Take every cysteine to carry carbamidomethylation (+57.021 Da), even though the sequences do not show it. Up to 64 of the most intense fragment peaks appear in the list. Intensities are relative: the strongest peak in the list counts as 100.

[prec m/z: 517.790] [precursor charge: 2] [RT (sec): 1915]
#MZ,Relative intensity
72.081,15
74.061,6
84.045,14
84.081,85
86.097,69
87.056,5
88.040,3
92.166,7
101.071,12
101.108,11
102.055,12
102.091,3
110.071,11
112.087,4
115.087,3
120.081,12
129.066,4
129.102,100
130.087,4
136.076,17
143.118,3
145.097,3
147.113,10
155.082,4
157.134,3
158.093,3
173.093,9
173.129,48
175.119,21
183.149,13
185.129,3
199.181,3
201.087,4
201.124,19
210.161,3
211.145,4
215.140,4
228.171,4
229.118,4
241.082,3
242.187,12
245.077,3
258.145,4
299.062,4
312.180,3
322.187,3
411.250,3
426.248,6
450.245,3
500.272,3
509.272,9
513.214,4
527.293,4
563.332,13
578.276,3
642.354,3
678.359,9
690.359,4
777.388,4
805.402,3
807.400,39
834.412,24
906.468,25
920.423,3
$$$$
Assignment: KVEDLQFR (99%)
Molecular formula: C46H75N13O14; Calculated monoisotopic mass: 1033.5556 Da; Explained intensity: 50%; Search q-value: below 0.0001; Order not fixed by the main ion series: none
Annotated peaks: 72.081 is immonium V, 84.045 is immonium E-H2O, 84.081 is immonium K-NH3, 86.097 is immonium L/I, 88.040 is immonium D, 101.071 is immonium Q, 101.108 is a1, 102.055 is immonium E, 112.087 is immonium R-NH3, 120.081 is immonium F, 158.093 is y1-NH3, 175.119 is y1, 210.161 is b2-H2O, 211.145 is b2-NH3, 228.171 is b2, 322.187 is y2, 450.245 is y3, 509.272 is parent-NH3++, 563.332 is y4, 678.359 is y5, 807.400 is y6, 906.468 is y7

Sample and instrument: The sample was prepared from Mus musculus. Protease: trypsin. Instrument used: Q Exactive. Fragmentation used: HCD.